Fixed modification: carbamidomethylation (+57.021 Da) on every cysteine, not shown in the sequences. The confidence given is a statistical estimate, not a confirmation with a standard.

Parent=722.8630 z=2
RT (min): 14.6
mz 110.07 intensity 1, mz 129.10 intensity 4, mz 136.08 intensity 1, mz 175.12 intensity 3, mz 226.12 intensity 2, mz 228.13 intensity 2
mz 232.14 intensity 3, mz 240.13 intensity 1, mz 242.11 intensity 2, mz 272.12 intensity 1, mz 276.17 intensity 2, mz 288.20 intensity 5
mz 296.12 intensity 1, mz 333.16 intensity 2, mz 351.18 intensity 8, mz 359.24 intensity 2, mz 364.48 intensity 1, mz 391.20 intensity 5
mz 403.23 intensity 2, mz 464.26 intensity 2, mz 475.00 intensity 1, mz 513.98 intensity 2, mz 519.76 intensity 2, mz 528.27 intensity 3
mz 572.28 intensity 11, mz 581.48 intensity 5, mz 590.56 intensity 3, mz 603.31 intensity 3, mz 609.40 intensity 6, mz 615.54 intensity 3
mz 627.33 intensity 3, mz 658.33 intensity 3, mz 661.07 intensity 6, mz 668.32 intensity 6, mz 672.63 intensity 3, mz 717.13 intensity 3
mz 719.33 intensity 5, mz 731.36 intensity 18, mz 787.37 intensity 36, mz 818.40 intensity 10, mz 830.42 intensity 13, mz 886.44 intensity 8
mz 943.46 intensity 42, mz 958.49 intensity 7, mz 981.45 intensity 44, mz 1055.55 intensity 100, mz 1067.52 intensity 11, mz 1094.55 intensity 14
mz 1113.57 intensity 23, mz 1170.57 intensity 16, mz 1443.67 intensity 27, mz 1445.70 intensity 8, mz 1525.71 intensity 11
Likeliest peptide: VNHIYVNSDDIR - 0.99
Mods: none
Chemical formula: C62H97N19O21
Calculated monoisotopic mass: 1443.7106 Da
Bond coverage: 7 of 11
From protein: MPN domain-containing protein (CHLRE_01g016050v5, A0A2K3E5Q8)
Taxon: Chlamydomonas reinhardtii
Residues the ladder does not order: V1-H3, N7-D9
Annotated peaks: 981.45 -> y8, 1094.55 -> y9, 818.40 -> y7, 351.18 -> b3, 719.33 -> y6, 288.20 -> y2, 627.33 -> b5, 175.12 -> y1, 464.26 -> b4, 403.23 -> y3, 333.16 -> b3-H2O, 136.08 -> imm Y, 110.07 -> imm H
Further peaks fit a co-eluting peptide: TSAAGLGVGSAPGADGR (2+), giving 232.14 -> y2, 572.28 -> y6, 787.37 -> y9, 886.44 -> y10, 943.46 -> y11, 1113.57 -> y13

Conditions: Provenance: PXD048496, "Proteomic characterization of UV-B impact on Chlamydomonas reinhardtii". Taxon: Chlamydomonas reinhardtii. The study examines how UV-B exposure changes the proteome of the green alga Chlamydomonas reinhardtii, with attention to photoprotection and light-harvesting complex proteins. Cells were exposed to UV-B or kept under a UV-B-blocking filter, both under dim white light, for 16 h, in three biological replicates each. Recorded for this sample: material: cells, membrane-enriched pellet; treatment: control (UV-B blocked); time: 16 h; medium: High Salt Medium. Digestion: trypsin. Data were collected on Q Exactive HF.